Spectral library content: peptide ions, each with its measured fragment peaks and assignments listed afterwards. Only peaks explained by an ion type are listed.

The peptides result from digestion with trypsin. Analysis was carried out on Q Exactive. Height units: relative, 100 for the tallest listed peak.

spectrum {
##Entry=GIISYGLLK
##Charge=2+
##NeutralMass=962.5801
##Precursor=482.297
│ Product m/z │ I(rel) │ label │
│ 84.0815 │ 13 │ imm(K-NH3) │
│ 86.0972 │ 100 │ imm(L/I) │
│ 129.1028 │ 9 │ y1-H2O │
│ 130.0870 │ 4 │ y1-NH3 │
│ 136.0763 │ 6 │ imm(Y) │
│ 143.1183 │ 83 │ a2 │
│ 147.1135 │ 10 │ y1 │
│ 171.1133 │ 22 │ b2 │
│ 173.1300 │ 5 │ internal IS-CO │
│ 201.1243 │ 5 │ internal IS │
│ 260.1982 │ 7 │ y2 │
│ 284.1976 │ 4 │ b3 │
│ 308.1255 │ 6 │ internal SYG │
│ 334.1767 │ 5 │ internal YGL │
│ 421.2101 │ 9 │ internal ISYG │
│ 430.3040 │ 6 │ y4 │
│ 516.2840 │ 5 │ b5-H2O │
│ 534.2932 │ 4 │ b5 │
│ 593.3682 │ 12 │ y5 │
│ 680.4008 │ 32 │ y6 │
│ 793.4851 │ 25 │ y7 │
}
Certainty: 99%

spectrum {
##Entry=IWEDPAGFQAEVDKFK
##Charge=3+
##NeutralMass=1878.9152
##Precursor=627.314
│ Product m/z │ I(rel) │ label │
│ 130.0861 │ 10 │ y1-NH3 │
│ 141.1027 │ 92 │ internal PA-CO │
│ 147.1134 │ 20 │ y1 │
│ 159.0923 │ 35 │ imm(W) │
│ 169.0971 │ 13 │ internal PA │
│ 173.0923 │ 8 │ internal AE-CO │
│ 201.0872 │ 9 │ internal AE │
│ 226.1196 │ 16 │ internal PAG │
│ 272.1765 │ 47 │ a2 │
│ 284.1253 │ 13 │ internal DPA │
│ 294.1820 │ 17 │ y2 │
│ 300.1717 │ 28 │ b2 │
│ 373.1883 │ 9 │ internal PAGF │
│ 422.2769 │ 18 │ y3 │
│ 431.1587 │ 12 │ internal WED │
│ 537.3069 │ 10 │ y4 │
│ 544.2411 │ 4 │ b4 │
│ 584.8043 │ 17 │ y10^2+ │
│ 636.3697 │ 16 │ y5 │
│ 659.8435 │ 8 │ y12-H2O^2+ │
│ 668.8516 │ 100 │ y12^2+ │
│ 726.3632 │ 16 │ y13^2+ │
│ 765.4199 │ 18 │ y6 │
│ 769.3578 │ 14 │ b7 │
│ 781.8851 │ 8 │ y14-H2O^2+ │
│ 790.8848 │ 14 │ y14^2+ │
│ 836.4564 │ 39 │ y7 │
│ 875.4202 │ 4 │ y15-NH3^2+ │
│ 883.9320 │ 12 │ y15^2+ │
│ 946.5038 │ 4 │ y8-H2O │
│ 947.4819 │ 17 │ y8-NH3 │
│ 964.5123 │ 18 │ y8 │
│ 1111.5790 │ 10 │ y9 │
│ 1168.6024 │ 27 │ y10 │
│ 1239.6422 │ 12 │ y11 │
│ 1336.6904 │ 16 │ y12 │
}
Certainty: 99%

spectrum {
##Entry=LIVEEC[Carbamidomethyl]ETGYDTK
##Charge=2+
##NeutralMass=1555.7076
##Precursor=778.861
│ Product m/z │ I(rel) │ label │
│ 129.1032 │ 3 │ y1-H2O │
│ 130.0871 │ 2 │ y1-NH3 │
│ 133.0437 │ 3 │ imm(C(cam)) │
│ 147.1135 │ 5 │ y1 │
│ 185.1655 │ 5 │ internal IV-CO │
│ 199.1814 │ 100 │ a2 │
│ 201.1241 │ 13 │ internal VE-CO │
│ 213.1606 │ 5 │ internal IV │
│ 227.1763 │ 87 │ b2 │
│ 229.1192 │ 21 │ internal VE │
│ 230.1508 │ 2 │ y2-H2O │
│ 248.1614 │ 18 │ y2 │
│ 259.0935 │ 3 │ internal EE │
│ 272.0708 │ 2 │ internal EC[Carbamidomethyl]-H2O │
│ 290.0815 │ 4 │ internal EC[Carbamidomethyl] │
│ 326.2449 │ 11 │ b3 │
│ 342.2032 │ 4 │ internal IVE │
│ 358.1623 │ 8 │ internal VEE │
│ 363.1888 │ 13 │ y3 │
│ 391.1296 │ 2 │ internal C[Carbamidomethyl]ET │
│ 401.1140 │ 5 │ internal EEC[Carbamidomethyl]-H2O │
│ 419.1232 │ 3 │ internal EEC[Carbamidomethyl] │
│ 427.2923 │ 2 │ a4 │
│ 437.1682 │ 3 │ internal TGYD │
│ 455.2886 │ 5 │ b4 │
│ 471.2454 │ 3 │ internal IVEE │
│ 487.1999 │ 2 │ y8^2+ │
│ 526.2534 │ 7 │ y4 │
│ 583.2758 │ 20 │ y5 │
│ 665.7823 │ 3 │ y11^2+ │
│ 684.3230 │ 22 │ y6 │
│ 795.3558 │ 3 │ y7-H2O │
│ 813.3657 │ 13 │ y7 │
│ 973.3978 │ 28 │ y8 │
│ 1084.4302 │ 10 │ y9-H2O │
│ 1102.4408 │ 41 │ y9 │
│ 1213.4766 │ 11 │ y10-H2O │
│ 1231.4833 │ 50 │ y10 │
│ 1312.5404 │ 5 │ y11-H2O │
│ 1330.5526 │ 63 │ y11 │
│ 1443.6416 │ 3 │ y12 │
}
Certainty: 99%

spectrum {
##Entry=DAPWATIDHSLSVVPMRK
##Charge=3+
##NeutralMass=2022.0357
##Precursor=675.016
│ Product m/z │ I(rel) │ label │
│ 159.0766 │ 43 │ a2 │
│ 159.0917 │ 46 │ imm(W) │
│ 187.0714 │ 19 │ b2 │
│ 355.1765 │ 17 │ internal APW │
│ 531.3091 │ 100 │ y4 │
│ 577.3320 │ 16 │ y10^2+ │
│ 613.0004 │ 70 │ y16^3+ │
│ 630.3797 │ 39 │ y5 │
│ 691.3837 │ 14 │ y12^2+ │
│ 729.4415 │ 19 │ y6 │
│ 741.9108 │ 41 │ y13^2+ │
│ 768.4250 │ 20 │ y14-H2O^2+ │
│ 777.4297 │ 93 │ y14^2+ │
│ 816.4797 │ 52 │ y7 │
│ 861.4528 │ 12 │ y15-H2O^2+ │
│ 861.9678 │ 29 │ y15-NH3^2+ │
│ 870.4705 │ 54 │ y15^2+ │
│ 918.9982 │ 41 │ y16^2+ │
│ 929.5654 │ 26 │ y8 │
│ 1016.5908 │ 32 │ y9 │
│ 1153.6473 │ 11 │ y10 │
}
Certainty: 90%